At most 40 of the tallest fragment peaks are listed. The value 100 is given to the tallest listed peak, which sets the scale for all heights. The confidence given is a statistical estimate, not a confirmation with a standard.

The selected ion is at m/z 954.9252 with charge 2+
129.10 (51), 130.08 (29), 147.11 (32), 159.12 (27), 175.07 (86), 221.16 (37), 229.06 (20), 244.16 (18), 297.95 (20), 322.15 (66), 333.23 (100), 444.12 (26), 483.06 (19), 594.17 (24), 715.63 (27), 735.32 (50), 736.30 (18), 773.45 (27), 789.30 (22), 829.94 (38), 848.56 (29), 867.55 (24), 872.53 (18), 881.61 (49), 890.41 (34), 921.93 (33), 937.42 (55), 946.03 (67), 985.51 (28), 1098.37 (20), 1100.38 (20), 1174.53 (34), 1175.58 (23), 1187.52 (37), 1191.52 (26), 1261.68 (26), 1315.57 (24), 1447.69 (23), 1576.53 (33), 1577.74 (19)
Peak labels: y2 (333.23) | precursor-18^2 (946.03) | y1-18 (129.10) | y5 (735.32) | y14^2 (881.61) | a2 (221.16) | y9 (1187.52) | b10 (1174.53) | b13 (1576.53) | y1 (147.11) | y6 (848.56) | y7 (985.51) | y12^2 (773.45) | immonium W (159.12) | b11 (1261.68) | y10 (1315.57) | b5 (594.17) | b10 M+1 (1175.58) | b12 (1447.69) | b13^2 (789.30) | y8 (1100.38) | y5 M+1 (736.30) | y14-18^2 (872.53)
Proposed sequence: FTDDDKSDHLSWEWK (confidence 99%)
Explained intensity: 59% | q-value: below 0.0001 | Precursor neutral mass: 1907.836 Da | Order not fixed by the main ion series: T2-D3

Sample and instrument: The origin of the sample is Xenopus laevis. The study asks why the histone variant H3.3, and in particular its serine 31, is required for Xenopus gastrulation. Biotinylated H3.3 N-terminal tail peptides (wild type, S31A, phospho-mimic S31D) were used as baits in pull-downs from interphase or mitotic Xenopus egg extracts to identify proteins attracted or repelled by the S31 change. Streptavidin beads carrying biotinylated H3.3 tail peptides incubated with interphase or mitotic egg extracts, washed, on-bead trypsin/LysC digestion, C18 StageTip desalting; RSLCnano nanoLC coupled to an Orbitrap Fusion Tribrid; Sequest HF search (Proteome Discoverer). The sample: material: egg extract; extract: biotinylated H3.3 N-terminal tail peptide pull-down, streptavidin beads. The proteins underwent trypsin digestion. The spectra were recorded with HCD fragmentation. Fragment tolerance: 0.5 m/z.